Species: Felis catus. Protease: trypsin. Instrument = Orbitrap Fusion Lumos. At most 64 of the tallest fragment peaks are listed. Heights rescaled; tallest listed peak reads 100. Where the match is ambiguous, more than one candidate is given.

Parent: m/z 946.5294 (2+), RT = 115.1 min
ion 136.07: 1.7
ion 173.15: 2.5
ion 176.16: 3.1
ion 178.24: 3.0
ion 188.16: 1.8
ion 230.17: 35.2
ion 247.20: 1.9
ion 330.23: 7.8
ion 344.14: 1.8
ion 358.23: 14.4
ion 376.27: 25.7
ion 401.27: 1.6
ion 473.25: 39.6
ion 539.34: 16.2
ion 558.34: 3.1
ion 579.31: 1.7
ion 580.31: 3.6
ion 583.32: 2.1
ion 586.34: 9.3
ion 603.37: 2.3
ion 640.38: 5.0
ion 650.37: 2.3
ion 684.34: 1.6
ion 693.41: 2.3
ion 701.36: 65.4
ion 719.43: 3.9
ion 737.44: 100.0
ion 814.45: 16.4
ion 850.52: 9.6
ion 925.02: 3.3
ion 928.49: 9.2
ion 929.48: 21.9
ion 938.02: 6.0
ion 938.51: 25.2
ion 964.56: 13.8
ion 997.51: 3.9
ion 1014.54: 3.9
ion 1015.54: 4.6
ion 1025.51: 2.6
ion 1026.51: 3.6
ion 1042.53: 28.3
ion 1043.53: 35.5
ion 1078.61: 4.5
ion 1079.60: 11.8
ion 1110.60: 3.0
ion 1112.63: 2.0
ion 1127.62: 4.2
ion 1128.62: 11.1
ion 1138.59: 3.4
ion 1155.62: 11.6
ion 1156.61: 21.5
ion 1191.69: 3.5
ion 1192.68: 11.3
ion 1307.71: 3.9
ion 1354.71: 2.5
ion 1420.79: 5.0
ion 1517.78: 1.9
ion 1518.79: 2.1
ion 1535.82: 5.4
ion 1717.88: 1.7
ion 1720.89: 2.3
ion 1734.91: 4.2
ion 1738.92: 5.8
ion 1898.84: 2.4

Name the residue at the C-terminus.
Lysine, K.

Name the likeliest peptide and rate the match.
[+229.1629]-QDLDINNIPTYK[+229.1629]
Conf.: 99%
Alternatives: none

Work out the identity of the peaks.
136.07 is imm Y, 230.17 is whole tag, 330.23 is a1, 344.14 is internal DLD, 358.23 is b1, 376.27 is y1, 473.25 is b2, 539.34 is y2, 558.34 is a3, 586.34 is b3, 640.38 is y3, 684.34 is b4-NH3, 701.36 is b4, 719.43 is y4-H2O, 737.44 is y4, 814.45 is b5, 850.52 is y5, 928.49 is b6, 938.02 is p-NH3^2+, 964.56 is y6, 1014.54 is a7, 1015.54 is a7 M+1, 1025.51 is b7-NH3, 1042.53 is b7, 1043.53 is b7 M+1, 1078.61 is y7, 1127.62 is a8, 1138.59 is b8-NH3, 1155.62 is b8, 1191.69 is y8